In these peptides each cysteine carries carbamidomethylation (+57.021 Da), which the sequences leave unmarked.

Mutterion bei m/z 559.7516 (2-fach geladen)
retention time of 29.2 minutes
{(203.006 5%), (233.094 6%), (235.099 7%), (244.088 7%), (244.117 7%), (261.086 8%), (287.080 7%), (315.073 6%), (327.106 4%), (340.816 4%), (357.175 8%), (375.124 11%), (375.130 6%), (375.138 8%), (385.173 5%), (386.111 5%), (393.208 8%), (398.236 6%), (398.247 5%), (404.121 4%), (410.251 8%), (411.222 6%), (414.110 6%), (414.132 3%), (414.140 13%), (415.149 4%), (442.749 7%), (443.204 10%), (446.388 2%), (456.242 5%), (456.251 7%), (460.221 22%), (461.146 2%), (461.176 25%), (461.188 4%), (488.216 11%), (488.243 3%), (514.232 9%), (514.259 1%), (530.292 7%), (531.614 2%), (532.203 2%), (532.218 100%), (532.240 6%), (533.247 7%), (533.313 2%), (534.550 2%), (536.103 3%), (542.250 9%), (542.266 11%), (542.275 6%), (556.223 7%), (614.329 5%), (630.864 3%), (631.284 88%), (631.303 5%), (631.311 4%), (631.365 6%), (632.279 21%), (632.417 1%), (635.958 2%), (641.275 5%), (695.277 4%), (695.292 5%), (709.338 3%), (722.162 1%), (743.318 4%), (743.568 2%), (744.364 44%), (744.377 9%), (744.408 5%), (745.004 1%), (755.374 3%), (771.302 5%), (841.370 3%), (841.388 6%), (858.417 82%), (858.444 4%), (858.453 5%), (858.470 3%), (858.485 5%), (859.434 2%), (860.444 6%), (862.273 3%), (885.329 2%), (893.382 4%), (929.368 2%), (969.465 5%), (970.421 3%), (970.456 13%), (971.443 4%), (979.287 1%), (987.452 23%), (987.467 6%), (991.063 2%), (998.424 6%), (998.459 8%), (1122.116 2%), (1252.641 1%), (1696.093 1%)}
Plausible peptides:
1. MENLVAY[Phospho]AK | firm, 99%
Modified residues: phosphorylation on Y7; Formula: C46H76N11O17PS; Theoretical neutral mass: 1117.4879 Da; Intensity explained: 55%; From protein: CREB-binding protein (CREBBP, Q92793); Precursor neutral mass: 1117.489 Da
Assigned peaks: 532.22 is y4, 631.28 is y5, 858.42 is y7, 744.36 is y6, 461.18 is y3, 987.45 is y8, 460.22 is a4, 414.14 is internal VAY[Phospho], 488.22 is b4, 357.18 is internal ENL, 261.09 is b2, 287.08 is internal AY[Phospho]-28, 375.13 is b3, 398.24 is internal NLVA, 841.39 is y7-17, 233.09 is a2, 315.07 is internal AY[Phospho], 456.24 is internal ENLV, 386.11 is internal AY[Phospho]A, 970.42 is y8-17

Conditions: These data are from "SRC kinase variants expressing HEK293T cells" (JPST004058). Sample source (organism): Homo sapiens. Sample conditions: strain: HEK293T; material: cell lysate; extract: TiO2 phosphopeptide enrichment. Enzymatic digestion was performed using trypsin.